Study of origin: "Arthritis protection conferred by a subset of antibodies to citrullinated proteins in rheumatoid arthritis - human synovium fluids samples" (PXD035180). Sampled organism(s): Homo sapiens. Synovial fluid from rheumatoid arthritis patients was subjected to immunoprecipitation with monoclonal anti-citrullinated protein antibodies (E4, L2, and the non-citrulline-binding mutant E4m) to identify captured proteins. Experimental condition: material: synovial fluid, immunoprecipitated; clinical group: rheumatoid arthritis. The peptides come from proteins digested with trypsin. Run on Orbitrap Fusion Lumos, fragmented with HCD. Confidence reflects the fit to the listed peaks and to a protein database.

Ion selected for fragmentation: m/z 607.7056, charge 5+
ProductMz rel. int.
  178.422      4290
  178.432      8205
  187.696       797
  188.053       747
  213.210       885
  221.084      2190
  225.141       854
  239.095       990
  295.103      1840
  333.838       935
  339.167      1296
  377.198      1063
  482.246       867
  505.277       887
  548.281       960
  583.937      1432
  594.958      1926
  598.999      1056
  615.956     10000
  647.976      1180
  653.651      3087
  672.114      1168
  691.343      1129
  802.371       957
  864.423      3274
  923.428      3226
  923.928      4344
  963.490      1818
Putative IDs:
1) GGKYAATSQVLLPSKDVM[Oxidation]QGTDEHVVC[Carbamidomethyl]K, 60%
Neutral mass: 3033.492 Da
Fragment matches:
- b10++, 482.246
- y4+, 505.277
- b6+, 548.281
- y16+++, 615.956
- y17+++, 653.651
- y18+++, 691.343
- b9+, 864.423
- y16++, 923.428
- y16++ iso1, 923.928
- b10+, 963.490